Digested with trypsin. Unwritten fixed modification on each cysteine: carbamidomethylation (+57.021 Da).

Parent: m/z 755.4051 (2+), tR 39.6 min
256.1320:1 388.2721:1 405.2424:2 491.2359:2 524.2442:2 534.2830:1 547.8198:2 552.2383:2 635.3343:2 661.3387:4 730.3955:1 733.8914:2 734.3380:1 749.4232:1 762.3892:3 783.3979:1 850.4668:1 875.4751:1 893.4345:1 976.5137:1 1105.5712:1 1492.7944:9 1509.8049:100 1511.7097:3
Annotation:
ion	m/z
y4	491.2359
y6	661.3387
y7	762.3892
y8	875.4751
y9	976.5137
y10	1105.5712
b3	405.2424
b4	534.2830
b5	635.3343
b6-H2O	730.3955
precursor	1509.8049
Sequence: KLYETLTGIQMGR
Certainty: 90%
Lower-ranked matches: -
Modified residues: none | Molecular formula: C66H112N18O20S | Calculated monoisotopic mass: 1508.8021 Da | Mass error: -4.3 ppm | Share of listed intensity explained: 81% | Cleavages seen: 6 of 12 | Precursor neutral mass: 1508.796 Da | Stretches of unproven order: K1-Y3, G8-I9, Q10-R13